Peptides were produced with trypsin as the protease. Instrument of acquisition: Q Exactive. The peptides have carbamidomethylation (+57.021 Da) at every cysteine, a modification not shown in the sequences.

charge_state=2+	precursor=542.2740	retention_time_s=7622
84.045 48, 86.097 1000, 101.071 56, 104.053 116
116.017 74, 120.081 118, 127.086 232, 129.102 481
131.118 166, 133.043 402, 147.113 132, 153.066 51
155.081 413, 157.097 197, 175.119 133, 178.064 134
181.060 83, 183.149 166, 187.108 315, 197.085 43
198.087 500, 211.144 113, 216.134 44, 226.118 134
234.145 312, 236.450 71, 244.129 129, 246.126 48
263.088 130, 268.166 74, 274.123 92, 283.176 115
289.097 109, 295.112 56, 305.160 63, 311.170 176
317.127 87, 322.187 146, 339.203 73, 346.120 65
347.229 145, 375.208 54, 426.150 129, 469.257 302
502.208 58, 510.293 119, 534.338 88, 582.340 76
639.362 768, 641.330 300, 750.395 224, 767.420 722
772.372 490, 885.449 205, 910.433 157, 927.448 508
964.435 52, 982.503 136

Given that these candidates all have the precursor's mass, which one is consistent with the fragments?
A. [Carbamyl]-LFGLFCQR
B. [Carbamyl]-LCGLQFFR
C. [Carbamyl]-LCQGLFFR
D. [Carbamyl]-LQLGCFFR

C. b and y ions matched to peaks: 3 for A, 7 for B, 10 for C and 5 for D.

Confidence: 90%
Peak identities: imm Q-NH3 at 84.045, imm L/I at 86.097, imm Q at 101.071, imm F at 120.081, a_1 at 129.102, imm C(cam) at 133.043, b_1 at 157.097, y_1 at 175.119, internal CQ at 289.097, y_2-NH3 at 305.160, b_2 at 317.127, y_2 at 322.187, internal CQG at 346.120, y_3 at 469.257, b_4 at 502.208, y_4 at 582.340, y_5 at 639.362, y_6-NH3 at 750.395, y_6 at 767.420, y_7 at 927.448